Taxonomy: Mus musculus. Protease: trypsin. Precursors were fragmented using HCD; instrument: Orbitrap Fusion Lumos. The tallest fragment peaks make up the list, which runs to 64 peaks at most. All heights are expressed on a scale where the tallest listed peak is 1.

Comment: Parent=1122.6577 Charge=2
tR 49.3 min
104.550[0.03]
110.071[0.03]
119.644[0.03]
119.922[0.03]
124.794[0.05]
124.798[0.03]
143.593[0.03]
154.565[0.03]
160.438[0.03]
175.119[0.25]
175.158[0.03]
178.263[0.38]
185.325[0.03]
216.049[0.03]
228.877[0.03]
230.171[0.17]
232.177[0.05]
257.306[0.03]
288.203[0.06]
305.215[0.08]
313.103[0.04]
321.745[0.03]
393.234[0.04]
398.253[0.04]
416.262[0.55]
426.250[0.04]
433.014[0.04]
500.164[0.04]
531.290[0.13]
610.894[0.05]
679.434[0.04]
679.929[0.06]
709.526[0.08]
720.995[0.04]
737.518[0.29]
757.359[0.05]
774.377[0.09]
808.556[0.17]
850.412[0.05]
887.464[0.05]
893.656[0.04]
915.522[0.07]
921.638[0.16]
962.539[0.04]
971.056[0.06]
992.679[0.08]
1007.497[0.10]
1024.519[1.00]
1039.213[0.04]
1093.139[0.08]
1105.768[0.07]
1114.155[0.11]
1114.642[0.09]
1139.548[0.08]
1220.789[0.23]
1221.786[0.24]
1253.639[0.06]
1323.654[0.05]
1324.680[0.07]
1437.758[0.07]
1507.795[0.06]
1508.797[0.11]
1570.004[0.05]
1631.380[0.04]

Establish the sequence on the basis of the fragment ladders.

With a charge of 2+, the precursor at m/z 1122.6577 amounts to 2243.301 Da as a neutral molecule.

y series read C-terminus first; origin at water plus a proton (19.018):
y1 175.119: +156.101 = R
y2 288.203: +113.084 = L/I
y3 416.262: +128.059 = Q
y4 531.290: +115.028 = D
y6 774.377: +243.087 = maybe D + Q, or E + N, or G + W; order not shown
y7 887.464: +113.087 = L/I
y8 1024.519: +137.055 = H
y9 1139.548: +115.029 = D
y 1507.795: +368.247 = a gap (residues unknown)
Between the last y ion and the whole peptide (MH+): 736.51 = K(+304.21) with the terminal +304.21

Starting from a proton (1.007), the b series reads from the N-terminus:
b1 737.518: +736.511 = K(+304.21) with the terminal +304.21
b2 808.556: +71.038 = A
b3 921.638: +113.082 = L/I
b4 992.679: +71.041 = A
b5 1105.768: +113.089 = L/I
b6 1220.789: +115.021 = D

Sequence with mass gaps: [TMTpro]-K[TMTpro]ALALDHL[243.087 Da]DQLR. Each L may be isoleucine.

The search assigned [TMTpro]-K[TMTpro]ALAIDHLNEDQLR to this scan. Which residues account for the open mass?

243.087 Da is NE, whose residues add up to 243.086.
Peptide mass: 2243.288 Da (calculated).

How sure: very strong, 99%
Ions assigned: 110.071 [imm(H)], 175.119 [y1], 288.203 [y2], 305.215 [tag ion], 398.253 [y3-H2O], 416.262 [y3], 531.290 [y4], 679.434 [b7^2], 709.526 [a1], 737.518 [b1], 774.377 [y6], 808.556 [b2], 887.464 [y7], 921.638 [b3], 992.679 [b4], 1007.497 [y8-NH3], 1024.519 [y8], 1105.768 [b5], 1139.548 [y9], 1220.789 [b6], 1221.786 [b6 M+1], 1507.795 [y13]